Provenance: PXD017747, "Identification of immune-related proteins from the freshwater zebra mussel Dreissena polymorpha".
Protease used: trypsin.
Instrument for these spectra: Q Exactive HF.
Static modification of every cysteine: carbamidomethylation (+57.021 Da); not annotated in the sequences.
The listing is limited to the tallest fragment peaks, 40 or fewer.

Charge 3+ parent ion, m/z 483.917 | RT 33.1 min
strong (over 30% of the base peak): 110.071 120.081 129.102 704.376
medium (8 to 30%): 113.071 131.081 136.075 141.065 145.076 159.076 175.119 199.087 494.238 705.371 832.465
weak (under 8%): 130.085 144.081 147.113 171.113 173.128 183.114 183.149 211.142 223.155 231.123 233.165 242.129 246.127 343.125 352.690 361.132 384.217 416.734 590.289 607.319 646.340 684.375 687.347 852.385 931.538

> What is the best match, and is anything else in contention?
1. GTGTSDVKPLTMSR: 99%

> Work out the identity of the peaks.
175.119,y1
494.238,y4
607.319,y5
704.376,y6
352.690,y6++
832.465,y7
416.734,y7++
931.538,y8
646.340,y12++
159.076,b2
590.289,y5-NH3
687.347,y6-NH3
141.065,b2-H2O
131.081,a2
183.149,int PL-CO
211.142,int PL
361.132,int GTSD

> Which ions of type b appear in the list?
b2.

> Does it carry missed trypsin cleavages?
Missed sites: 0.